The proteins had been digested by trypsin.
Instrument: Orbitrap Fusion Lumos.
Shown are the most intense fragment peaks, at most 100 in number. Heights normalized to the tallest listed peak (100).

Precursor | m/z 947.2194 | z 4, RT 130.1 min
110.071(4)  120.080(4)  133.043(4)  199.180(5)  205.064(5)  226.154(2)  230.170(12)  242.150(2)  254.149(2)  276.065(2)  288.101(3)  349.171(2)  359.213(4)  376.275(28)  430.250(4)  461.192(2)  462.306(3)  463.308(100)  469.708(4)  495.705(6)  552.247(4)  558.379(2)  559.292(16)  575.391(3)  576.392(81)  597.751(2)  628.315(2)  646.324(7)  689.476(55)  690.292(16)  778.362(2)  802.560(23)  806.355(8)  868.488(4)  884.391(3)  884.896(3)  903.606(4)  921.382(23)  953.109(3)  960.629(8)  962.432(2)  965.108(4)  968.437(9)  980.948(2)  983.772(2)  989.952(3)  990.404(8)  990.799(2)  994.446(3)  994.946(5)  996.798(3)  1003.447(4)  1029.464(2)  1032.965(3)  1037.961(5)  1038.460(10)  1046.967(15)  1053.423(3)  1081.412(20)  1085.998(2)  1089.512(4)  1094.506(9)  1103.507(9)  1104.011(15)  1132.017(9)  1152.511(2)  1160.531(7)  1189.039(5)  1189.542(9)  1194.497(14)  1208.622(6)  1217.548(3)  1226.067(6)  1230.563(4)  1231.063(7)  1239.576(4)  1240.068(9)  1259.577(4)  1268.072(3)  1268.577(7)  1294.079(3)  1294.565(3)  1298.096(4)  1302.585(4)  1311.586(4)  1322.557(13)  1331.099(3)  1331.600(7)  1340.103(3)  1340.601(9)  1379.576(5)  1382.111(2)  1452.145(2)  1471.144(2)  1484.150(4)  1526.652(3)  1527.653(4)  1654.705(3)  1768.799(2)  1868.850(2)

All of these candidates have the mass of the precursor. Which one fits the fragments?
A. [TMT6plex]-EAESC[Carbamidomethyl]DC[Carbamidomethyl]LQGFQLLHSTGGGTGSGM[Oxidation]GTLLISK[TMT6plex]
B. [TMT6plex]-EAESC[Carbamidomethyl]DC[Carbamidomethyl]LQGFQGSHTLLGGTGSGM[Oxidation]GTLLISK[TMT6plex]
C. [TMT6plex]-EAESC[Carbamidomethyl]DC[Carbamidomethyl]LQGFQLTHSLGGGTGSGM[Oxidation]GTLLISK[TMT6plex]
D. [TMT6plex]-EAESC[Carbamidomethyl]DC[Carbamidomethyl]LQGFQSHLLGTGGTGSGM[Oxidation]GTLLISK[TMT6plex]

C, [TMT6plex]-EAESC[Carbamidomethyl]DC[Carbamidomethyl]LQGFQLTHSLGGGTGSGM[Oxidation]GTLLISK[TMT6plex]. b and y ions matched to peaks: 27 for A, 26 for B, 30 for C and 26 for D.

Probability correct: 99%
Annotated peaks: 110.07 is immonium H; 120.08 is immonium F; 133.04 is immonium C(cam); 205.06 is int GM[Oxidation]; 230.17 is tag ion; 242.15 is int LQ; 276.07 is int C[Carbamidomethyl]D; 359.21 is b1; 376.28 is y1; 430.25 is b2; 463.31 is y2; 558.38 is y3-H2O; 559.29 is b3; 576.39 is y3; 628.32 is b4-H2O; 646.32 is b4; 689.48 is y4; 778.36 is a5; 802.56 is y5; 806.36 is b5; 903.61 is y6; 921.38 is b6; 960.63 is y7; 994.45 is b15-H2O++; 994.95 is b15-NH3++; 1003.45 is b15++; 1037.96 is b16-H2O++; 1038.46 is b16-NH3++; 1046.97 is b16++; 1053.42 is a7; 1081.41 is b7; 1094.51 is b17-H2O++; 1103.51 is b17++; 1104.01 is b17++ M+1; 1132.02 is b18++; 1160.53 is b19++; 1189.04 is b20++; 1189.54 is b20++ M+1; 1194.50 is b8; 1230.56 is b21-H2O++; 1231.06 is b21-H2O++ M+1; 1239.58 is b21++; 1240.07 is b21++ M+1; 1268.07 is b22++; 1268.58 is b22++ M+1; 1294.57 is a9; 1302.59 is b23-H2O++; 1311.59 is b23++; 1322.56 is b9; 1331.10 is b24-H2O++; 1331.60 is b24-NH3++; 1340.10 is b24++; 1340.60 is b24++ M+1; 1379.58 is b10; 1484.15 is b27-NH3++; 1526.65 is b11; 1527.65 is b11 M+1; 1654.71 is b12; 1868.85 is b14